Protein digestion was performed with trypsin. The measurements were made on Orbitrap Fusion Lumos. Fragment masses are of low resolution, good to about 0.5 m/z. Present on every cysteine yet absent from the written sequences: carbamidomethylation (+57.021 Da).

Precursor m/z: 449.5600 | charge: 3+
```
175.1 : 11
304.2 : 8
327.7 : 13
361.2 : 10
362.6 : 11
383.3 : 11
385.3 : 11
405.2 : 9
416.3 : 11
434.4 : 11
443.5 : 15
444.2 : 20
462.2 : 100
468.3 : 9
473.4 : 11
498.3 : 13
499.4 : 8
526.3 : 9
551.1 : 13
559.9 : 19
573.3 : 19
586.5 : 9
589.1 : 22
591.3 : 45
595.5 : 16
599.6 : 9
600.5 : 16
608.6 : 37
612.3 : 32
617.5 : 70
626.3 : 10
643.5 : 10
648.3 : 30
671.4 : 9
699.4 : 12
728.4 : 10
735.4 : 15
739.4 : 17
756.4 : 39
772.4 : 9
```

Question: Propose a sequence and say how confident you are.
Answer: {"LDRLNSGEGTER": 0.99}

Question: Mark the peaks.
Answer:
m/z 175.1: y1 +R
m/z 304.2: y2 +E
m/z 405.2: y3 +T
m/z 462.2: y4 +G
m/z 591.3: y5 +E
m/z 648.3: y6 +G
m/z 735.4: y7 +S
m/z 559.9: y10^2 +RLN
m/z 617.5: y11^2 +D
m/z 385.3: b3 +LDR
m/z 498.3: b4 +L
m/z 612.3: b5 +N
m/z 699.4: b6 +S
m/z 756.4: b7 +G
m/z 443.5: b8^2 +E
m/z 434.4: b8-H2O^2

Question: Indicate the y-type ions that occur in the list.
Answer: y1, y2, y3, y4, y5, y6, y7, y10 and y11.